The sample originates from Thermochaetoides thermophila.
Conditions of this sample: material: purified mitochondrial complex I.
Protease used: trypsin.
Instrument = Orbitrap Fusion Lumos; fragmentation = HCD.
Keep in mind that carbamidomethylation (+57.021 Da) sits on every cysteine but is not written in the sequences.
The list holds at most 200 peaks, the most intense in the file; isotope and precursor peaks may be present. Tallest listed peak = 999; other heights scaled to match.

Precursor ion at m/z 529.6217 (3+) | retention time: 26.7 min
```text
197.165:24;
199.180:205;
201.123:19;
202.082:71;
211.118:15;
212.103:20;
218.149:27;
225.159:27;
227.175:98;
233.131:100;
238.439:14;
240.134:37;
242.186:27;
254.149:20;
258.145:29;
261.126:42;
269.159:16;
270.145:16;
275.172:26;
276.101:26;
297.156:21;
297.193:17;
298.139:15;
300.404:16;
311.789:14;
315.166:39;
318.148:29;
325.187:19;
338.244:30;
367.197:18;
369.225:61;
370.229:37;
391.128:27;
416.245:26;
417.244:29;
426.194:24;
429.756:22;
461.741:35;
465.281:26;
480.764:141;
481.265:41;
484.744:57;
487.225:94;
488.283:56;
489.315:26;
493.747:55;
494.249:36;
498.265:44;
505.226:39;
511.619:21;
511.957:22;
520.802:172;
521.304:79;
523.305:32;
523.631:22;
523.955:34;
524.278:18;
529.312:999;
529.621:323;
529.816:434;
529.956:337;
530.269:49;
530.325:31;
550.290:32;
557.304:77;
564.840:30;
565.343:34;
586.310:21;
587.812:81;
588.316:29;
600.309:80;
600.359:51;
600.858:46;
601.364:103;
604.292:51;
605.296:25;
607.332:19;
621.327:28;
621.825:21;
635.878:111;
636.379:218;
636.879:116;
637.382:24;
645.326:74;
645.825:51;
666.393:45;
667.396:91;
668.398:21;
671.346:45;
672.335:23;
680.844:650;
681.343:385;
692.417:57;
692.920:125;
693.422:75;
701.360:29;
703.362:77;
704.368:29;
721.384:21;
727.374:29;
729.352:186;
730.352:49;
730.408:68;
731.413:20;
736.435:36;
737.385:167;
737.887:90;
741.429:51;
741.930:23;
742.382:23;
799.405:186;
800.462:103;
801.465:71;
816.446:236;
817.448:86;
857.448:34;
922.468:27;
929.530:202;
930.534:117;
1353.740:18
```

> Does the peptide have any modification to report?
None to report.

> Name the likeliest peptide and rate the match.
1) RNSELEKELAAAQK (0.99)

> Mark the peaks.
529.956 = p+++ isotope, 529.621 = p+++, 729.352 = b6, 601.364 = y6, 487.225 = b4, 600.309 = b5, 730.408 = y7, 484.744 = b8-H2O++, 488.283 = y5, 493.747 = b8++, 730.352 = b6 isotope, 494.249 = b8++ isotope, 857.448 = b7, 550.290 = b9++, 417.244 = y4, 701.360 = a6, 258.145 = y2-NH3, 621.327 = b11++, 275.172 = y2, 429.756 = y8++, 621.825 = b11++ isotope, 731.413 = y7 isotope
Probably mixed in: M(ox)IGANPDAVR, charge 2, m/z 530.27; its peaks: 261.126 = b2, 318.148 = b3, 557.304 = y5, 671.346 = y6, 742.382 = y7, 799.405 = y8